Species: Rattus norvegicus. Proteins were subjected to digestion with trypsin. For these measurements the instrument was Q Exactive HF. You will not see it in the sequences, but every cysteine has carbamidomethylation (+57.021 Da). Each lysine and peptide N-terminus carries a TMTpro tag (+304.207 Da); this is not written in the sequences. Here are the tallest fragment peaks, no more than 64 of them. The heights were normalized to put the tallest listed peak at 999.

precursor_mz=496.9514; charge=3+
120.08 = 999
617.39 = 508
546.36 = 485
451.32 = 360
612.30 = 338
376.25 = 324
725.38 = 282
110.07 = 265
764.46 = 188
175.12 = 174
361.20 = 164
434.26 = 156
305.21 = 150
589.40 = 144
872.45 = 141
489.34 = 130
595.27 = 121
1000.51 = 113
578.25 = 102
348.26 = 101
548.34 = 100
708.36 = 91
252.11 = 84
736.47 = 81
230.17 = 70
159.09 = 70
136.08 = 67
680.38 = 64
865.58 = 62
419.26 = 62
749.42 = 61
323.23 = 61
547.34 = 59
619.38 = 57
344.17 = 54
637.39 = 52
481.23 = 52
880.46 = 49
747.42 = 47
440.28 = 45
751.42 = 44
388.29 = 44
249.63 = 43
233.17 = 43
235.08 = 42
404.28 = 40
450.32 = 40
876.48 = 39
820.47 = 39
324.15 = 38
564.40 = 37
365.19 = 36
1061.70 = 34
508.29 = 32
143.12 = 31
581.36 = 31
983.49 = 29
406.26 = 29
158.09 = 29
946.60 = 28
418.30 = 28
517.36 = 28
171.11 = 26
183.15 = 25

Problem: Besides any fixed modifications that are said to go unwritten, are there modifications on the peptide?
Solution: None to report.

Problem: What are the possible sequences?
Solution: ALGAFLNHWR
Confidence in the match: very strong

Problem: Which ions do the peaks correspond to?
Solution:
110.07  immonium H
120.08  immonium F
143.12  LG-CO internal
158.09  y1-NH3
159.09  immonium W
171.11  LG internal
175.12  y1
249.63  y3++
252.11  NH internal
305.21  tag ion
324.15  HW internal
344.17  y2-NH3
348.26  a1
361.20  y2
365.19  LNH internal
376.25  b1
481.23  y3-NH3
489.34  b2
546.36  b3
589.40  a4
595.27  y4-NH3
612.30  y4
617.39  b4
708.36  y5-NH3
725.38  y5
736.47  a5
764.46  b5
872.45  y6
983.49  y8-NH3
1000.51  y8

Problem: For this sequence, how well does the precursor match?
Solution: Against the calculated m/z of 496.9513, the error is +0.1 ppm.

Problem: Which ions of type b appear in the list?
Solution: b1, b2, b3, b4 and b5.

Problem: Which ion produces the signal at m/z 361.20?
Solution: The ion y2 gives the peak at m/z 361.20; it corresponds to the last 2 residues (WR), charge 1+.